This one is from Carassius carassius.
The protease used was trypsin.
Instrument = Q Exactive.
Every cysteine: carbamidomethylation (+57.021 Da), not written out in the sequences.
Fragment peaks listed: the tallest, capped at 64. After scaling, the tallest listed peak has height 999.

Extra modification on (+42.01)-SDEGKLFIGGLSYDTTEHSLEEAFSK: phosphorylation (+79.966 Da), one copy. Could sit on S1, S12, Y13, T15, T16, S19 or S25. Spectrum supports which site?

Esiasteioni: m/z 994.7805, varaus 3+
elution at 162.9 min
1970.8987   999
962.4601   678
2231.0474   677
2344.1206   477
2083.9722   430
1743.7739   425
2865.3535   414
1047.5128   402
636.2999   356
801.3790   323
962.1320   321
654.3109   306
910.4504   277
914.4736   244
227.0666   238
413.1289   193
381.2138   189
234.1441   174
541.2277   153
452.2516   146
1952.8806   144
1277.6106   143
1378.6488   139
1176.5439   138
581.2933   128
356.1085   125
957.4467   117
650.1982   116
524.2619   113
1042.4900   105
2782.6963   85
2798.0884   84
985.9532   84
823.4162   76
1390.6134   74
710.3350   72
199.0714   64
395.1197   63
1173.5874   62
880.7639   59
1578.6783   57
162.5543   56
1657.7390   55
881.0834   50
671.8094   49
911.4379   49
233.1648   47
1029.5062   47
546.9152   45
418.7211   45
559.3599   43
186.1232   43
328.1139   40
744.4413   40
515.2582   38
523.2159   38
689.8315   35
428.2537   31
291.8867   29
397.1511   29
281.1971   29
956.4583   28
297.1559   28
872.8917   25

S1 carries the modification: (+42.01)-S(+79.97)DEGKLFIGGLSYDTTEHSLEEAFSK. On the basis of y18 at 1970.8987, y20 at 2231.0474 and y21 at 2344.1206, the site that fits is S1, not S12. S1, not Y13, is consistent with y18 at 1970.8987, y20 at 2231.0474 and y21 at 2344.1206. The modification must be on S1, not on T15, to fit y18 at 1970.8987, y20 at 2231.0474 and y21 at 2344.1206.

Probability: 99%
Annotated peaks:
186.1232 → internal-GK
227.0666 → b2-H3PO4
234.1441 → y2
356.1085 → b3-H3PO4
381.2138 → y3
413.1289 → b4-H3PO4
428.2537 → internal-EGKL
452.2516 → y4
515.2582 → y9-H2O^2
524.2619 → y9^2
541.2277 → b5-H3PO4
581.2933 → y5
654.3109 → b6-H3PO4
689.8315 → y12^2
710.3350 → y6
801.3790 → b7-H3PO4
823.4162 → y7
910.4504 → y8
914.4736 → b8-H3PO4
957.4467 → y17^2
962.1320 → p-H3PO4^3
962.4601 → p-H3PO4^3 13C
985.9532 → y18^2
1029.5062 → y9-H2O
1042.4900 → y19^2
1047.5128 → y9
1176.5439 → y10
1277.6106 → y11
1378.6488 → y12
1743.7739 → y15
1952.8806 → y18-H2O
1970.8987 → y18
2083.9722 → y19
2231.0474 → y20
2344.1206 → y21